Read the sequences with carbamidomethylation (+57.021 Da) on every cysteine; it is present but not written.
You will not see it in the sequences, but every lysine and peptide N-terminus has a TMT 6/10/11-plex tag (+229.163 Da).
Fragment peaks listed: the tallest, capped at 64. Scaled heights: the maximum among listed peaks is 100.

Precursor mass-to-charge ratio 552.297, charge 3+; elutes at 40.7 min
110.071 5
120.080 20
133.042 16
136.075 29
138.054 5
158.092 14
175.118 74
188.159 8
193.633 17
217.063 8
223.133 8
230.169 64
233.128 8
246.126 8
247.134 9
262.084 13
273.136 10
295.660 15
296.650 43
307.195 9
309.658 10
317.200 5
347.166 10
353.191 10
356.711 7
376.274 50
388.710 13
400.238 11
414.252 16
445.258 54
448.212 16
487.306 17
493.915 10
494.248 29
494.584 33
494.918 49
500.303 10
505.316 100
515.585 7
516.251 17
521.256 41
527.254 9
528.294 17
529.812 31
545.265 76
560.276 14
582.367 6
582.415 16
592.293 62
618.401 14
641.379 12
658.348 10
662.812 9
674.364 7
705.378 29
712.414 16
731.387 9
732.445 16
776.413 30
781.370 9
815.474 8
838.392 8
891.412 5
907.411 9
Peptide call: SQM(+15.99)LAM(+15.99)NIEK
Certainty: very strong, 99%
Modified residues: oxidation on M3 and oxidation on M6
Backbone bonds with an ion: 9 of 9
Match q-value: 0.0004
Protein: Eukaryotic translation initiation factor 3 subunit E (Eif3e, P60229)
Position in protein: 415-424
Observed mass: 1653.869 Da
Order not shown by the fragments: none
Labelled peaks:
110.071 5 ?
120.080 20 ?
133.042 16 ?
136.075 29 ?
138.054 5 ?
158.092 14 ?
175.118 74 ?
188.159 8 ?
193.633 17 ?
217.063 8 ?
223.133 8 ?
230.169 64 tag ion
233.128 8 ?
246.126 8 ?
247.134 9 ?
262.084 13 ?
273.136 10 ?
295.660 15 ?
296.650 43 ?
307.195 9 ?
309.658 10 ?
317.200 5 b(1)
347.166 10 ?
353.191 10 ?
356.711 7 ?
376.274 50 y(1)
388.710 13 ?
400.238 11 ?
414.252 16 ?
445.258 54 b(2)
448.212 16 ?
487.306 17 y(2)-H2O
493.915 10 ?
494.248 29 ?
494.584 33 ?
494.918 49 ?
500.303 10 ?
505.316 100 y(2)
515.585 7 ?
516.251 17 ?
521.256 41 ?
527.254 9 ?
528.294 17 b(3)-CH4SO
529.812 31 ?
545.265 76 ?
560.276 14 ?
582.367 6 ?
582.415 16 ?
592.293 62 b(3)
618.401 14 y(3)
641.379 12 b(4)-CH4SO
658.348 10 ?
662.812 9 ?
674.364 7 ?
705.378 29 b(4)
712.414 16 b(5)-CH4SO
731.387 9 ?
732.445 16 y(4)
776.413 30 b(5)
781.370 9 ?
815.474 8 y(5)-CH4SO
838.392 8 ?
891.412 5 ?
907.411 9 ?

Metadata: This one is from Mus musculus. Recorded for this sample: material: CD4+ T cell blasts; extract: streptavidin affinity purification; mixed: p110δ-AviTag vs control pull-down, unstimulated vs TCR-stimulated. Proteins were cut into peptides with trypsin. Spectra from Q Exactive Plus, fragmentation method HCD.